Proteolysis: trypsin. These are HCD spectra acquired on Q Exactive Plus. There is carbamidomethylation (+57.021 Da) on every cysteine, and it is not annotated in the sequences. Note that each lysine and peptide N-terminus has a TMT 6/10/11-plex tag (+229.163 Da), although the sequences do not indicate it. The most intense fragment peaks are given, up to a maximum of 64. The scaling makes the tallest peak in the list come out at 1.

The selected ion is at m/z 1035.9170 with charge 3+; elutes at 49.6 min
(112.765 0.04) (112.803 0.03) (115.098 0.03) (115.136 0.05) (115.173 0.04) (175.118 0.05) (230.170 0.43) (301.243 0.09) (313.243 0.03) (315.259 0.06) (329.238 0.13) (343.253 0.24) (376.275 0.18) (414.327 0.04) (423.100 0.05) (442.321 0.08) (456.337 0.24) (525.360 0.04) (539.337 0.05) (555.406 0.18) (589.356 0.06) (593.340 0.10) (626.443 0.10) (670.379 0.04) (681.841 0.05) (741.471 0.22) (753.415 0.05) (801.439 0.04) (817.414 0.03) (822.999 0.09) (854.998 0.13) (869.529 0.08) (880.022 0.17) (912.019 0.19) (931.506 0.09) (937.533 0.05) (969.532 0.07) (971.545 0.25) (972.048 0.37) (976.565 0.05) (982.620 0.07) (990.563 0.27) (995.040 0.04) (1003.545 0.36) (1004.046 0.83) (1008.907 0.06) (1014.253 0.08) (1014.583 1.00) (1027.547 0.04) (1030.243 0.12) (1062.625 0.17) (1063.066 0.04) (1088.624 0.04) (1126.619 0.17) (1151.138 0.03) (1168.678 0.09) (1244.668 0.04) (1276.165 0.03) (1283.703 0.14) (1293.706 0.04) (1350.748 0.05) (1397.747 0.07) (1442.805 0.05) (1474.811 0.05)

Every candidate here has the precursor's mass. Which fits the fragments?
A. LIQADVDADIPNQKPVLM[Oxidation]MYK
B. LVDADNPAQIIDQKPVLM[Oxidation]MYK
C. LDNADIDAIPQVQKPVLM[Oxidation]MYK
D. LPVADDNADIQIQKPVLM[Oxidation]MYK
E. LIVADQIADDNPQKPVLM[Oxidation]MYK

E, LIVADQIADDNPQKPVLM[Oxidation]MYK. Tally of matched b and y ions: 12 for A, 9 for B, 8 for C, 8 for D and 21 for E.

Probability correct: 0.98
Ion assignments: 376.275 = y1 | 539.337 = y2 | 670.379 = y3 | 817.414 = y4 | 1126.619 = y7 | 854.998 = y10^2 | 912.019 = y11^2 | 969.532 = y12^2 | 1276.165 = y18^2 | 343.253 = b1 | 456.337 = b2 | 555.406 = b3 | 626.443 = b4 | 741.471 = b5 | 869.529 = b6 | 982.620 = b7 | 1168.678 = b9 | 1283.703 = b10 | 1397.747 = b11 | 990.563 = b14^2 | 1088.624 = b16^2 | 753.415 = y4-64 | 1062.625 = y7-64 | 822.999 = y10-64^2 | 880.022 = y11-64^2 | 937.533 = y12-64^2 | 315.259 = a1 | 1014.583 = precursor-64^3 | 1030.243 = precursor-17^3 | 230.170 = whole tag